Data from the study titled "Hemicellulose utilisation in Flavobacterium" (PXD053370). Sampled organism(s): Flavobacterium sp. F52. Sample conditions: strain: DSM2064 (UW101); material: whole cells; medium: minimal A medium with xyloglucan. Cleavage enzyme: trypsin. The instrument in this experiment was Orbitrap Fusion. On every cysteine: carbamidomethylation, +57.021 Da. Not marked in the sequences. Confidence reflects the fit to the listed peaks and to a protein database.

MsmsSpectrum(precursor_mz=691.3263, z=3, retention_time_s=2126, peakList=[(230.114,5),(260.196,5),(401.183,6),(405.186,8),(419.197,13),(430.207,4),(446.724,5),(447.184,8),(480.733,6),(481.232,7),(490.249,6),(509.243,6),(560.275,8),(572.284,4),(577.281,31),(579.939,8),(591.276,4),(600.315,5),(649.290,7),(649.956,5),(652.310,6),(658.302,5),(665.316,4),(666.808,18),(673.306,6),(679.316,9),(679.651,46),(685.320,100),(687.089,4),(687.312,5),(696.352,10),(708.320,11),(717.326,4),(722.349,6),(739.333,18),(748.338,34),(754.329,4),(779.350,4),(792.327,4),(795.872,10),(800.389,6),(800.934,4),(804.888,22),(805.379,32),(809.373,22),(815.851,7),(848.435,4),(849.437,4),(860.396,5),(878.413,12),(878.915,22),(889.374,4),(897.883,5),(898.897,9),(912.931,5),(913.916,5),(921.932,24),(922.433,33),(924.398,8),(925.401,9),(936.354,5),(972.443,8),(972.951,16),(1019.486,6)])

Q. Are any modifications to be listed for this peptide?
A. No, nothing to report.

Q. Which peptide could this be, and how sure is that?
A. QTSFLYHTGLDTMSDDLK (confidence 0.99)

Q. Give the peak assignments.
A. 230.114: b2; 260.196: y2; 405.186: y7 2+; 430.207: b7-H2O 2+; 447.184: b4-NH3; 480.733: b8-H2O 2+; 481.232: b8-H2O 2+ M+1; 490.249: y4; 509.243: b9-H2O 2+; 560.275: b5-NH3; 577.281: y5; 658.302: y12-NH3 2+; 666.808: y12 2+; 685.320: p-H2O 3+; 708.320: y6; 722.349: b6-H2O; 739.333: b13-H2O 2+; 748.338: b13 2+; 795.872: y14-H2O 2+; 804.888: y14 2+; 809.373: y7; 860.396: b7-NH3; 878.413: y15 2+; 878.915: y15 2+ M+1; 897.883: b16-H2O 2+; 912.931: y16-H2O 2+; 921.932: y16 2+; 922.433: y16 2+ M+1; 924.398: y8; 925.401: y8 M+1; 972.443: y17 2+; 972.951: y17 2+ M+1